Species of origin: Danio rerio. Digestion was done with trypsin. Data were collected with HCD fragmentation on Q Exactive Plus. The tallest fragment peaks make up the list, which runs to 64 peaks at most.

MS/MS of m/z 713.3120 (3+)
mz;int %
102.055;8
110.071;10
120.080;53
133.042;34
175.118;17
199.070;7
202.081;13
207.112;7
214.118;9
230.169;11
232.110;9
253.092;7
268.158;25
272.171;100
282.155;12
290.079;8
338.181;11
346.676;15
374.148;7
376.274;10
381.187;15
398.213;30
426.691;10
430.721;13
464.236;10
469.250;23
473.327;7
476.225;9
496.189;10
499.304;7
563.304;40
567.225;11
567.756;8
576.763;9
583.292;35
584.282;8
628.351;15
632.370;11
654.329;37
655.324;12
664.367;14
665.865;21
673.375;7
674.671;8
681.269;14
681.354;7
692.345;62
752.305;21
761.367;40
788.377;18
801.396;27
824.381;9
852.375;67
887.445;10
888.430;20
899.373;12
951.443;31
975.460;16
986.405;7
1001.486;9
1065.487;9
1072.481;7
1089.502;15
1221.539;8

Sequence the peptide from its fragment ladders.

With m/z 713.3120 and charge 3+, the precursor has a neutral mass of 2136.914 Da.

y series, read from the C-terminus, starting from water plus a proton (19.018):
y1 175.118: +156.100 = R
y2 272.171: +97.053 = P
y? 496.189: +224.018 = a gap (residues unknown)
y? 567.225: +71.036 = A
y? 681.269: +114.044 = N
y? 752.305: +71.036 = A
y? 899.373: +147.068 = F
y? 986.405: +87.032 = S
Going from the last y ion to the whole peptide (MH+): 1151.52 = a gap (residues unknown)

b ladder from the N-terminus, baseline proton = 1.007:
b2 464.236: +463.229 = perhaps M(+15.99) + S, after taking off the terminal +229.16 (order unknown)
b3 563.304: +99.068 = V
b4 692.345: +129.041 = E
b5 852.375: +160.030 = C(+57.02)
b6 951.443: +99.068 = V
b7 1065.487: +114.044 = N

Between the cleavages of b 1065.487 and y 986.405, by the precursor mass: 87.04 = S

That gives (463.229 Da)VEC(+57.02)VNSSFANA(224.018 Da)PR; these steps do not settle the rest.

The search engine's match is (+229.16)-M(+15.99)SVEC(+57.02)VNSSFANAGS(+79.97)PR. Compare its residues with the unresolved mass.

The gap of 463.229 is (+229.16)-M(+15.99)S, calculated 463.230.
The gap of 224.018 is GS(+79.97), calculated 224.020.
Calculated mass 2136.917 Da; observed 2136.914 Da.

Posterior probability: 99%
Peak identities: 272.171 (y2) | 852.375 (b5) | 692.345 (b4) | 120.080 (immonium F) | 563.304 (b3) | 654.329 (y7-98) | 583.292 (y6-98) | 133.042 (immonium C(cam)) | 951.443 (b6) | 398.213 (y4-98) | 801.396 (y8-98) | 469.250 (y5-98) | 752.305 (y7) | 888.430 (y9-98) | 788.377 (b5-64) | 175.118 (y1) | 975.460 (y10-98) | 628.351 (b4-64) | 1089.502 (y11-98) | 681.269 (y6) | 202.081 (int(NS)) | 899.373 (y8) | 567.225 (y5) | 230.169 (tag ion) | 887.445 (b6-64) | 464.236 (b2) | 496.189 (y4) | 824.381 (a5) | 1001.486 (b7-64) | 214.118 (int(VN)) | 1065.487 (b7) | 102.055 (immonium E) | 1221.539 (b9-18) | 290.079 (int(EC(+57.02))) | 986.405 (y9) | 374.148 (int(C(+57.02)VN)) | 499.304 (b3-64)